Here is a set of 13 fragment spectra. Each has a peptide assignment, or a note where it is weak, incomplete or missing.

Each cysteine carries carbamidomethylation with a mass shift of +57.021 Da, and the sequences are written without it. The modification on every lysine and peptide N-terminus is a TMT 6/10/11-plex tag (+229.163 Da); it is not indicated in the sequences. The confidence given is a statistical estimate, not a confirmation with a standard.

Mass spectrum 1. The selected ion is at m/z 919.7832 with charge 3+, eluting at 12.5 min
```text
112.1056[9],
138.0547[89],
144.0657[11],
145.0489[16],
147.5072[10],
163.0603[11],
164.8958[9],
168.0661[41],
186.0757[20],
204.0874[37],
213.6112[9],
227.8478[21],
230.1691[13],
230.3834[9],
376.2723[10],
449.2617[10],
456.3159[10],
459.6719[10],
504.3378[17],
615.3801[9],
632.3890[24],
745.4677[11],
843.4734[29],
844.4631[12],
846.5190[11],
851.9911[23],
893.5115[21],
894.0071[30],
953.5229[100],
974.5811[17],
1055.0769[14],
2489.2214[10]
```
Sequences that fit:
1) FN(HexNAc2Hex4)HTQTIQQK (prob. 90%)
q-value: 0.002
Organism: Homo sapiens
Residues whose order the peaks leave open: F1-T4
Annotation: y1 at 376.2723, y2 at 504.3378, y3 at 632.3890, y4 at 745.4677, y5 at 846.5190, y6 at 974.5811, ox HexNAc fragment at 138.0547, ox HexNAc fragment at 144.0657, ox HexNAc-2H2O at 168.0661, ox HexNAc-H2O at 186.0757, ox HexNAc at 204.0874, Y0²⁺ at 851.9911, Y1²⁺ at 953.5229, Y2²⁺ at 1055.0769, intact tag at 230.1691

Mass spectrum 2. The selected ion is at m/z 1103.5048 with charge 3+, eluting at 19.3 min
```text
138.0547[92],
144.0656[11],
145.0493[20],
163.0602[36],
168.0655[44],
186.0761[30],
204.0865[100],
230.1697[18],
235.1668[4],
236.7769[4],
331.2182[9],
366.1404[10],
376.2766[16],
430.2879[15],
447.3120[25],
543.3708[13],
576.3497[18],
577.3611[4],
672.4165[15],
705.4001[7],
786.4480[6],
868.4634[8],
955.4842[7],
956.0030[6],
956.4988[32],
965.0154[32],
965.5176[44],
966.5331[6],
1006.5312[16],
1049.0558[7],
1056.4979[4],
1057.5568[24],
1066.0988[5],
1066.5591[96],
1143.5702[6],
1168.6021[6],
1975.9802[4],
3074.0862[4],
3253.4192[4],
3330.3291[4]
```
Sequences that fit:
1) TVLEN(HexNAc2Hex6)STSYEEAK as its M+1 isotope (prob. 90%)
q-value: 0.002
Organism: Homo sapiens
Residues whose order the peaks leave open: S6-T7
Annotation: y1 at 376.2766, y2 at 447.3120, y3 at 576.3497, y4 at 705.4001, y5 at 868.4634, y6 at 955.4842, y8 at 1143.5702, b1 at 331.2182, b2 at 430.2879, b3 at 543.3708, b4 at 672.4165, b5 at 786.4480, ox HexNAc fragment at 138.0547, ox HexNAc fragment at 144.0656, ox HexNAc-2H2O at 168.0655, ox HexNAc-H2O at 186.0761, ox HexNAc at 204.0865, ox HexHexNAc at 366.1404, Y0²⁺ at 965.0154, Y1²⁺ at 1066.5591, intact tag at 230.1697, Y0²⁺ 13C at 965.5176

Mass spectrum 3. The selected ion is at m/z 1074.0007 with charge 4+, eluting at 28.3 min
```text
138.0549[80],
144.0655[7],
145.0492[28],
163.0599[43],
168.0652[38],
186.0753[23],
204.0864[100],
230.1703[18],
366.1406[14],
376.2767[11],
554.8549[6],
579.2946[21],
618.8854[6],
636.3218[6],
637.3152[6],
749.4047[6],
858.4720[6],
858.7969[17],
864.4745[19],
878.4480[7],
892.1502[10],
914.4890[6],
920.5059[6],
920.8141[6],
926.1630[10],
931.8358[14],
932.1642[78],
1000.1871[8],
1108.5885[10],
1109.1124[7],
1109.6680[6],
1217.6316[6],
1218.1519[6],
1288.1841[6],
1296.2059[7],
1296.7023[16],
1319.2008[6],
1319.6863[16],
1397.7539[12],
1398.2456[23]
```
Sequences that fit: unknown

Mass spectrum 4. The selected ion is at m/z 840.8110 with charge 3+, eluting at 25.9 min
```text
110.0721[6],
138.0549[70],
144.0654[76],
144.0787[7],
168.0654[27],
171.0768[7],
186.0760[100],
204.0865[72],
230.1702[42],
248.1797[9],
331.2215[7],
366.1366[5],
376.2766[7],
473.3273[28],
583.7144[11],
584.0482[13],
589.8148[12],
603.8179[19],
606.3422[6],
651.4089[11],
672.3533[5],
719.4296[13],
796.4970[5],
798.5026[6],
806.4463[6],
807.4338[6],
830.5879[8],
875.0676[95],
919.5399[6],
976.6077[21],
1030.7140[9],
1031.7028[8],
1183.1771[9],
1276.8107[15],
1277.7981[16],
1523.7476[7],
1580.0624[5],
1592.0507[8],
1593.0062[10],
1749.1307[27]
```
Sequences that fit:
1) TQFISLKPK with O-linked sugar of composition HexNAc3Hex1 (+771.291 Da); the site is not settled (prob. 90%)
Annotation: y1 at 376.2766, y2 at 473.3273, y3 at 830.5879, y5 at 1030.7140, b1 at 331.2215, b3 at 606.3422, b4 at 719.4296, b5 at 806.4463, b6 at 919.5399, b7 at 1276.8107, ox HexNAc fragment at 138.0549, ox HexNAc fragment at 144.0654, ox HexNAc-2H2O at 168.0654, ox HexNAc-H2O at 186.0760, ox HexNAc at 204.0865, ox HexHexNAc at 366.1366, Y0³⁺ at 583.7144, Y1³⁺ at 651.4089, Y0²⁺ at 875.0676, Y1²⁺ at 976.6077, Y0 at 1749.1307, intact tag at 230.1702, Y0³⁺ 13C at 584.0482

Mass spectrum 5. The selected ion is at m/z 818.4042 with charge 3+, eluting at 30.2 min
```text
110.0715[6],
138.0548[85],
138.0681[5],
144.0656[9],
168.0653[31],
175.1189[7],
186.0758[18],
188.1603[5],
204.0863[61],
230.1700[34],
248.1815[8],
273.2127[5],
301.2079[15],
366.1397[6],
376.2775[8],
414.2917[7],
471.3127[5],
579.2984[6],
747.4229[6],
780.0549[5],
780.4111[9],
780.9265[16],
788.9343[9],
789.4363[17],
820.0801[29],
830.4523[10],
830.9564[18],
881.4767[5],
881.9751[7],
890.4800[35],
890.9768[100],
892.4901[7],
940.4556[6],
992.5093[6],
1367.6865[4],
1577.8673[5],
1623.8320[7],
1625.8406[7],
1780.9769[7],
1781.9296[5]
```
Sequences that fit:
1) ALGFENATQALGR carrying about 876 Da of N-glycan of unsettled composition (prob. 90%)
Annotation: y1 at 175.1189, y8 at 830.4523, b1 at 301.2079, b2 at 414.2917, b3 at 471.3127, b5 at 747.4229, a1 at 273.2127, ox HexNAc fragment at 138.0548, ox HexNAc fragment at 144.0656, ox HexNAc-2H2O at 168.0653, ox HexNAc-H2O at 186.0758, ox HexNAc at 204.0863, ox HexHexNAc at 366.1397, Y0²⁺ at 788.9343, Y1²⁺ at 890.4800, intact tag at 230.1700

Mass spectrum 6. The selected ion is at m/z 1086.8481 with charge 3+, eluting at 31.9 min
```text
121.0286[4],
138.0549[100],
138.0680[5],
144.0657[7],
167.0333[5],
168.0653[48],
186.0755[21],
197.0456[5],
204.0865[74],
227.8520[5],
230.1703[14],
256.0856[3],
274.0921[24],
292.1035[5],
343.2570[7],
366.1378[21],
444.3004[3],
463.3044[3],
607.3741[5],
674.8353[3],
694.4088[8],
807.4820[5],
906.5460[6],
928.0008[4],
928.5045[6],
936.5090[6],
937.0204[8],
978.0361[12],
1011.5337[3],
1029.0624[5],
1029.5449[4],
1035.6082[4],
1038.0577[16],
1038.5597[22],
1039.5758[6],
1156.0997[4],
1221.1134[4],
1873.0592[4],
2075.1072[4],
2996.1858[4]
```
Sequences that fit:
1) ITYSIVQTN(HexNAc3Hex3NeuAc1)CSK (prob. 90%)
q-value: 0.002
Organism: Homo sapiens
Residues whose order the peaks leave open: Q7-C10, S11-K12
Annotation: y2 at 463.3044, b1 at 343.2570, b2 at 444.3004, b3 at 607.3741, b4 at 694.4088, b5 at 807.4820, b6 at 906.5460, ox HexNAc fragment at 138.0549, ox HexNAc fragment at 144.0657, ox HexNAc-2H2O at 168.0653, ox HexNAc-H2O at 186.0755, ox HexNAc at 204.0865, ox NeuAc-H2O at 274.0921, ox NeuAc at 292.1035, ox HexHexNAc at 366.1378, Y0²⁺ at 936.5090, Y1²⁺ at 1038.0577, Y1 at 2075.1072, intact tag at 230.1703, Y1²⁺ 13C at 1038.5597

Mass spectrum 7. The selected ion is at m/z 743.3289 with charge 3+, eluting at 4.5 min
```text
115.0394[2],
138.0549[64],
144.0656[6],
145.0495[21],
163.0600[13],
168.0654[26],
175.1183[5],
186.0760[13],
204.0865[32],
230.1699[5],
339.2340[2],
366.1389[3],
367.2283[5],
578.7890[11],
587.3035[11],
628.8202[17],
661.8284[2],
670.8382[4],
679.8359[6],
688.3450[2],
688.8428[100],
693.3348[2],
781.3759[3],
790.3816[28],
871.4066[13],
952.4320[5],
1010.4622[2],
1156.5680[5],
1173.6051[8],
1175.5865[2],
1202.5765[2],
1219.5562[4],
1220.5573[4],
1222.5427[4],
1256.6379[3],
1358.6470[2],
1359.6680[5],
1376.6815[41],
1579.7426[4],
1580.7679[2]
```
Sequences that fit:
1) HN(HexNAc2Hex4)STGCLR (prob. 90%)
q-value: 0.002
Organism: Homo sapiens
Residues whose order the peaks leave open: S3-L7
Annotation: y1 at 175.1183, y6 at 693.3348, b1 at 367.2283, a1 at 339.2340, ox HexNAc fragment at 138.0549, ox HexNAc fragment at 144.0656, ox HexNAc-2H2O at 168.0654, ox HexNAc-H2O at 186.0760, ox HexNAc at 204.0865, ox HexHexNAc at 366.1389, Y0²⁺ at 587.3035, Y1²⁺ at 688.8428, Y2²⁺ at 790.3816, Y3²⁺ at 871.4066, Y4²⁺ at 952.4320, Y0 at 1173.6051, Y1 at 1376.6815, Y2 at 1579.7426, intact tag at 230.1699

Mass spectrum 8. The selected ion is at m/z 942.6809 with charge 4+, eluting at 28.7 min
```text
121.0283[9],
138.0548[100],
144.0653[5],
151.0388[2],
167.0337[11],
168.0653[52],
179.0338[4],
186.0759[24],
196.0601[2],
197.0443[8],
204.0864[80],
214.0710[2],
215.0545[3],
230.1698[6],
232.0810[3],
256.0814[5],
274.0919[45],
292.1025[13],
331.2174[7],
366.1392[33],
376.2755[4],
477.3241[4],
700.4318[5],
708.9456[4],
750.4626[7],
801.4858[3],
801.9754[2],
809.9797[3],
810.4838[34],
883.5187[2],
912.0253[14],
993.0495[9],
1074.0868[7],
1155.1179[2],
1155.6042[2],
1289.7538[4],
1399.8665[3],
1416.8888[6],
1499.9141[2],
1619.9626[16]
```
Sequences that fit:
1) TPLTAN(HexNAc4Hex5Fuc1NeuAc2)ITK (prob. 90%)
Residues whose order the peaks leave open: P2-I7
Annotation: y1 at 376.2755, y2 at 477.3241, b1 at 331.2174, ox HexNAc fragment at 138.0548, ox HexNAc fragment at 144.0653, ox HexNAc-2H2O at 168.0653, ox HexNAc-H2O at 186.0759, ox HexNAc at 204.0864, ox NeuAc-H2O at 274.0919, ox NeuAc at 292.1025, ox HexHexNAc at 366.1392, Y0²⁺ at 708.9456, Y1²⁺ at 810.4838, Y1+Fuc²⁺ at 883.5187, Y2²⁺ at 912.0253, Y3²⁺ at 993.0495, Y4²⁺ at 1074.0868, Y5²⁺ at 1155.1179, Y0 at 1416.8888, Y1 at 1619.9626, intact tag at 230.1698

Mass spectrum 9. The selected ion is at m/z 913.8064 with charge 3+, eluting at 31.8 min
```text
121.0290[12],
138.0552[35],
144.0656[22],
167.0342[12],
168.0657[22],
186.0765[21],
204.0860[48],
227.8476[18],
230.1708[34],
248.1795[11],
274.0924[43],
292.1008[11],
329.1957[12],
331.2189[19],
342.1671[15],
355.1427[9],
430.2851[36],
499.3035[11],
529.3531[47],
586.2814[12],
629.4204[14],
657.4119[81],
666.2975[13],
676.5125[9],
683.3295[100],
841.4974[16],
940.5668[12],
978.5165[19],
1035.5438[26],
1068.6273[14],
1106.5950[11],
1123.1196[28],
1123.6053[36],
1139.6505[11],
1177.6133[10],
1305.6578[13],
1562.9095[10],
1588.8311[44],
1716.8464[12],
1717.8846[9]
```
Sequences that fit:
1) TVVQPSVGAAAGPVVPPCPGR + O-linked sugar of composition HexNAc1NeuAc1 (+494.175 Da) (site open) (prob. 90%)
Annotation: y3 at 329.1957, y5 at 586.2814, y6 at 683.3295, y6²⁺ at 342.1671, y9 at 978.5165, y10 at 1035.5438, y11 at 1106.5950, y12 at 1177.6133, y14 at 1305.6578, y17 at 1588.8311, b1 at 331.2189, b2 at 430.2851, b3 at 529.3531, b4 at 657.4119, b6 at 841.4974, b7 at 940.5668, b9 at 1068.6273, b10 at 1139.6505, b15 at 1562.9095, y6-NH3 at 666.2975, a4 at 629.4204, ox HexNAc fragment at 138.0552, ox HexNAc fragment at 144.0656, ox HexNAc-2H2O at 168.0657, ox HexNAc-H2O at 186.0765, ox HexNAc at 204.0860, ox NeuAc-H2O at 274.0924, ox NeuAc at 292.1008, Y0²⁺ at 1123.1196, internal PPC at 355.1427, intact tag at 230.1708

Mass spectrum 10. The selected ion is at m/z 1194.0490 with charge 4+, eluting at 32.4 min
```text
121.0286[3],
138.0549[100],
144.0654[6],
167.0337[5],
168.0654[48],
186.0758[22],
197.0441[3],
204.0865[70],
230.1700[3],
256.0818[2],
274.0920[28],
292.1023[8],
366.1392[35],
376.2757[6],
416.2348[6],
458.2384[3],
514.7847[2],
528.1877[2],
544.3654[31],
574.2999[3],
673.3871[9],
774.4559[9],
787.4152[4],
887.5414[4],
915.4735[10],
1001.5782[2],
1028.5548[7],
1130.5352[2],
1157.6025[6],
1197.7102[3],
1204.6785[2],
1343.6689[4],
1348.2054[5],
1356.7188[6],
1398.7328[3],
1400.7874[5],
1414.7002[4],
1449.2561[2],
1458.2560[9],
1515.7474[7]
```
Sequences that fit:
1) ADGTVNQIEGEATPVNLTEPAK carrying about 2061 Da of N-glycan of unsettled composition (prob. 90%)
Annotation: y1 at 376.2757, y3 at 544.3654, y5 at 774.4559, y6 at 887.5414, y7 at 1001.5782, y9 at 1197.7102, b2 at 416.2348, b4 at 574.2999, b6 at 787.4152, b7 at 915.4735, b8 at 1028.5548, b9 at 1157.6025, b11 at 1343.6689, b12 at 1414.7002, b13 at 1515.7474, ox HexNAc fragment at 138.0549, ox HexNAc fragment at 144.0654, ox HexNAc-2H2O at 168.0654, ox HexNAc-H2O at 186.0758, ox HexNAc at 204.0865, ox HexHexNAc at 366.1392, ox Hex2HexNAc at 528.1877, Y0²⁺ at 1356.7188, Y1²⁺ at 1458.2560, intact tag at 230.1700

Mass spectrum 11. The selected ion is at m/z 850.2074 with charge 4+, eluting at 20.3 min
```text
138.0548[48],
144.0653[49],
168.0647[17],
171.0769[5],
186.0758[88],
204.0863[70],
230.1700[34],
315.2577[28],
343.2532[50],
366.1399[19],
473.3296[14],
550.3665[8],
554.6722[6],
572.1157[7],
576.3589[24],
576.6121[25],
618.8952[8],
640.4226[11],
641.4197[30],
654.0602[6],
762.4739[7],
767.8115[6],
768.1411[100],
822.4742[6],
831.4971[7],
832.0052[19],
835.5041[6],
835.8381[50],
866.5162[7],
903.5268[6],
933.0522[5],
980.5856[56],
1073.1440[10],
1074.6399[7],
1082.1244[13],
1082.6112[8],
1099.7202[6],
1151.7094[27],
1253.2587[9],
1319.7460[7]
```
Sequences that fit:
1) IPLSPEVTHTKPAPK with O-linked sugar of composition HexNAc3Hex3 (+1095.397 Da); the site is not settled (prob. 90%)
Annotation: y2 at 473.3296, y4 at 641.4197, y6 at 1099.7202, y6²⁺ at 550.3665, y7²⁺ at 618.8952, y11²⁺ at 832.0052, y14²⁺ at 980.5856, y14³⁺ at 654.0602, b1 at 343.2532, b4 at 640.4226, b6 at 866.5162, b11²⁺ at 831.4971, b11³⁺ at 554.6722, a1 at 315.2577, ox HexNAc fragment at 138.0548, ox HexNAc fragment at 144.0653, ox HexNAc-2H2O at 168.0647, ox HexNAc-H2O at 186.0758, ox HexNAc at 204.0863, ox HexHexNAc at 366.1399, Y0⁴⁺ at 576.3589, Y0³⁺ at 768.1411, Y1³⁺ at 835.8381, Y0²⁺ at 1151.7094, Y1²⁺ at 1253.2587, intact tag at 230.1700, Y0⁴⁺ 13C at 576.6121

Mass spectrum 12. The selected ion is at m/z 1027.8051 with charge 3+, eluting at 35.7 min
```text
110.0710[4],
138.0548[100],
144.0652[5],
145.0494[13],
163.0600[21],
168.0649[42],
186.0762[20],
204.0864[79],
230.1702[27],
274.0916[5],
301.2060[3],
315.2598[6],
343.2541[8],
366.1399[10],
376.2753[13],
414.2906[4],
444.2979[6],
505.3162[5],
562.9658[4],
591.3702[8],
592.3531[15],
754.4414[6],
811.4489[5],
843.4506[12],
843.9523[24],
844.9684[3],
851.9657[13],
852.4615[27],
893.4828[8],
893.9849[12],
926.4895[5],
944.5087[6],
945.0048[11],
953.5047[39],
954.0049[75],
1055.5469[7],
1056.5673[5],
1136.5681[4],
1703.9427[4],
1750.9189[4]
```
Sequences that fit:
1) LTFYGN(HexNAc2Hex6)WSEK (prob. 90%)
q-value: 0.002
Organism: Homo sapiens
Residues whose order the peaks leave open: N6-W7
Annotation: y1 at 376.2753, y2 at 505.3162, y3 at 592.3531, b1 at 343.2541, b2 at 444.2979, b3 at 591.3702, b4 at 754.4414, b5 at 811.4489, a1 at 315.2598, ox HexNAc fragment at 138.0548, ox HexNAc fragment at 144.0652, ox HexNAc-2H2O at 168.0649, ox HexNAc-H2O at 186.0762, ox HexNAc at 204.0864, ox HexHexNAc at 366.1399, Y0²⁺ at 851.9657, Y1²⁺ at 953.5047, intact tag at 230.1702, Y1²⁺ 13C at 954.0049

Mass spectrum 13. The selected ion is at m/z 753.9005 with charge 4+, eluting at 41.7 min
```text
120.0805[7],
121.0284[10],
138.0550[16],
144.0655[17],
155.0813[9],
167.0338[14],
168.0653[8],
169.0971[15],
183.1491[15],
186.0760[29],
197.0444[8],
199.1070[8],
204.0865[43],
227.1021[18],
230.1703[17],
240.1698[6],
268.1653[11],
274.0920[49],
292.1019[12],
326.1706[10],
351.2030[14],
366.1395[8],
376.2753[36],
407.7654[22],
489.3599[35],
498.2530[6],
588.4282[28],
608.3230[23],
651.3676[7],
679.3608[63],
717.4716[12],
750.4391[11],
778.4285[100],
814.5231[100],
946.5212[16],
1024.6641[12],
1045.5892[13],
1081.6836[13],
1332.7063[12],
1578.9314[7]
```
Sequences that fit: no peptide assigned

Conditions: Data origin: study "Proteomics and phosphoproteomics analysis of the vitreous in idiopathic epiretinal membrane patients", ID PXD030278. Sample origin: Homo sapiens. Experimental condition: material: vitreous humor. Digest: trypsin. Acquired on Orbitrap Exploris 480 with HCD.